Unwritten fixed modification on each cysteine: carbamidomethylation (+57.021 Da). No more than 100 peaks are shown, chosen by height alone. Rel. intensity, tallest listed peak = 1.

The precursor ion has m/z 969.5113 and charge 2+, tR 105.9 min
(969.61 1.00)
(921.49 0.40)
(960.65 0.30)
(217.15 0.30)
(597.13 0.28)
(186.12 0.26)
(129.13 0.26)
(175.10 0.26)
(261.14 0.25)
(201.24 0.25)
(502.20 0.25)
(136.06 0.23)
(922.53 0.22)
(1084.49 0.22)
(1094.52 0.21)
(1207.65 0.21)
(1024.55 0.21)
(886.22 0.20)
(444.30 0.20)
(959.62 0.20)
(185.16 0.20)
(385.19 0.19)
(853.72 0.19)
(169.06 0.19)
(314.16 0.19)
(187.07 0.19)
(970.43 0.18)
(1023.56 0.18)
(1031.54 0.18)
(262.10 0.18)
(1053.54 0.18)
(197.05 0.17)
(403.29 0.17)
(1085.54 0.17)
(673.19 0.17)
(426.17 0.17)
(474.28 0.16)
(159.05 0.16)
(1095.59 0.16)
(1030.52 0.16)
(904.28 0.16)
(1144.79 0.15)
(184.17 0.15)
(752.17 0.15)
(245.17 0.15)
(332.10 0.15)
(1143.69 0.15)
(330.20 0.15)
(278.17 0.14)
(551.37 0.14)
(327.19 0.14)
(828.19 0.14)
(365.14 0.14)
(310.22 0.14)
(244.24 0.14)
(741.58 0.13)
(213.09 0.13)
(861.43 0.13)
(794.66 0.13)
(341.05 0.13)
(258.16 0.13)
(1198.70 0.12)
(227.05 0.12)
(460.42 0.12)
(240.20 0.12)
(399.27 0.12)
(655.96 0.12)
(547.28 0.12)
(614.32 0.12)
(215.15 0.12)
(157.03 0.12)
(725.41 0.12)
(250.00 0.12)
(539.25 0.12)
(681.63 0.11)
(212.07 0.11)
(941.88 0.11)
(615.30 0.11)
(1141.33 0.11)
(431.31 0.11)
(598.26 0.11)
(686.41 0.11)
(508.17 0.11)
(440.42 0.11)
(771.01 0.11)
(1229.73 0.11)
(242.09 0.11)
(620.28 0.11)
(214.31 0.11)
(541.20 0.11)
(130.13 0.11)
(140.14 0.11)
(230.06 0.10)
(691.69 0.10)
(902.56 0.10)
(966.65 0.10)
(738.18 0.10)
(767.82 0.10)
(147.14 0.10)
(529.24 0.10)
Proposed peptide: QTPFSAVIAGLTPFM[Oxidation]VSR
Conf.: 99%
Modifications: oxidation on M15 | Formula: C88H140N22O25S | Theoretical neutral mass: 1937.0081 Da | Precursor error: -0.0 ppm | Share of listed intensity explained: 15% | Bond coverage: 10 of 17 | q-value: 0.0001 | Source protein: Pup deamidase/depupylase (dop, A0QZ49) | Protein positions: 164-181 | Taxon: Mycolicibacterium smegmatis | Residues the ladder does not order: Q1-T2, S5-V7, L11-T12, P13-F14, M15-S17
Peaks accounted for:
157.03 y1-H2O
175.10 y1
212.07 b2-H2O
230.06 b2
327.19 b3
474.28 b4
508.17 y4
614.32 b6-H2O
752.17 y6
960.65 p-H2O²⁺
966.65 y8
1023.56 y9
1094.52 y10
1095.59 y10 M+1
1207.65 y11

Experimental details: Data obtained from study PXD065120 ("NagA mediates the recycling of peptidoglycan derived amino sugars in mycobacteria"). The sample was taken from Mycolicibacterium smegmatis. Recorded for this sample: material: whole cells; medium: Middlebrook 7H9; time: mid-exponential phase (OD600 0.8); genotype: nagA deletion mutant. The enzyme used for digestion was trypsin. These spectra were measured on Orbitrap Fusion. Fragments were measured at unit resolution, so match them within 0.5 m/z.